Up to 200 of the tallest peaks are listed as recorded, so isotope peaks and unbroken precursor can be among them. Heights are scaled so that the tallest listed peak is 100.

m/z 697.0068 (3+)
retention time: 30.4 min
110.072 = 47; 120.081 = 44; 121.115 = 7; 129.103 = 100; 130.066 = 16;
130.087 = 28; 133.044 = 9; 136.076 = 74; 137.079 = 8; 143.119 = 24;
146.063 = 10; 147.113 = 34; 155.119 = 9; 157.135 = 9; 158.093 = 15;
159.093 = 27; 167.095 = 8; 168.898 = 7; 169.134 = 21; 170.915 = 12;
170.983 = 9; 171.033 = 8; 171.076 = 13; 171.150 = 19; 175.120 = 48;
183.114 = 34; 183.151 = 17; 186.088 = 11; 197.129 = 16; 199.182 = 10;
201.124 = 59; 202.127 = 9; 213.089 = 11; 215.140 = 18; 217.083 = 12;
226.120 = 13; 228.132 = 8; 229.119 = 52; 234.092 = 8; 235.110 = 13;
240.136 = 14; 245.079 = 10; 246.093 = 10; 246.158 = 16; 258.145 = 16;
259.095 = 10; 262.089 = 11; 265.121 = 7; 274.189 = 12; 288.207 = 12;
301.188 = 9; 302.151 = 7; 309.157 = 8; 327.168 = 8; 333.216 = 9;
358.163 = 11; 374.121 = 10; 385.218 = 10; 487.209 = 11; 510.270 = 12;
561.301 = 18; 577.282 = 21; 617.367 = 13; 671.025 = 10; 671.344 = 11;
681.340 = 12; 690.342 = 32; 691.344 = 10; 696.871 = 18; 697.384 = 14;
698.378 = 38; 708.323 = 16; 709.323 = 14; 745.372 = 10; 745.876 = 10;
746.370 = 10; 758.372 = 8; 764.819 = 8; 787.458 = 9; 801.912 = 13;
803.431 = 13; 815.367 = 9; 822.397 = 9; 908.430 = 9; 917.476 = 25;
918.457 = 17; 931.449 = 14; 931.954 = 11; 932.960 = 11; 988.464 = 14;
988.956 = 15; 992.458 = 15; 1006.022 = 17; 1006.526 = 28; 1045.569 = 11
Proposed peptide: LDEELEDAEKNLGESEIR
Confidence: 0.98
Calculated monoisotopic mass: 2087.9859 Da; Mass error: +6.1 ppm; Share of listed intensity explained: 23%; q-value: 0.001; Protein: 26S proteasome non-ATPase regulatory subunit 6 (PSMD6, Q15008); Species: Homo sapiens; Observed mass: 2087.999 Da; Order not shown by the fragments: E6-E9, G13-E16
Identified fragments:
* 158.093 = y1-NH3
* 175.120 = y1
* 201.124 = a2
* 202.127 = a2 iso1
* 229.119 = b2
* 288.207 = y2
* 358.163 = b3
* 374.121 = internal DEE
* 487.209 = b4
* 690.342 = y6
* 691.344 = y6 iso1
* 745.372 = y13^2
* 745.876 = y13^2 iso1
* 801.912 = y14^2
* 803.431 = y7
* 917.476 = y8
* 988.464 = y17^2
* 1045.569 = y9

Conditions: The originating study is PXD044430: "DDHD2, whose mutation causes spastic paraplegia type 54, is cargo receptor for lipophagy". The sample comes from Homo sapiens. Sample details: strain: 293T; material: cell lysate; genotype: FLAG-DDHD2 overexpression; treatment: oleic acid; extract: anti-FLAG immunoprecipitation. Peptides were generated by digestion with trypsin. Instrument: Orbitrap Fusion Lumos; fragmentation: HCD.